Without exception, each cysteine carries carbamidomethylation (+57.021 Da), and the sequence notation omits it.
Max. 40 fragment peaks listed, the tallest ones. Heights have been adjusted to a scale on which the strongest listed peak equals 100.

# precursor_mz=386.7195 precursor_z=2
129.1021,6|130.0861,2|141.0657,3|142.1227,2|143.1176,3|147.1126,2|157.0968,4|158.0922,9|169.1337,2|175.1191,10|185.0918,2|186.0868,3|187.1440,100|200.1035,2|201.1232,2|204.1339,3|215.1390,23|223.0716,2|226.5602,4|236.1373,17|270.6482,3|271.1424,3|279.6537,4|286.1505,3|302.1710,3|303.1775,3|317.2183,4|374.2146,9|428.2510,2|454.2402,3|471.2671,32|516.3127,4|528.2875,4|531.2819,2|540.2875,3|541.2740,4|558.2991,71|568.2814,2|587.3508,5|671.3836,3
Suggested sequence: NAAAQLGK, probability 0.90
PTMs: none
Molecular formula: C32H57N11O11
Mass error: +0.7 ppm
Matched intensity: 10%
Backbone bonds with an ion: 5 of 7
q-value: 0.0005
Source protein: Probable butyrate kinase (buk, A0ABX5QPX2)
Position in protein: 163-170
Protein's organism: Fervidobacterium changbaicum
Neutral mass: 771.424 Da
Matched peaks: y1 at 147.1126 | y2 at 204.1339 | y3 at 317.2183 | y5 at 516.3127 | y6 at 587.3508 | b2 at 186.0868 | y1-H2O at 129.1021 | y1-NH3 at 130.0861 | y4-NH3 at 428.2510 | a2 at 158.0922

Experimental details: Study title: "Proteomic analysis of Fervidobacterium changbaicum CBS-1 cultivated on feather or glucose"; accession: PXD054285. organism=Fervidobacterium changbaicum. Experimental condition: strain: CBS-1; genome: CP026721. Proteolytic enzyme: trypsin. For these measurements the instrument was Orbitrap Exploris 480.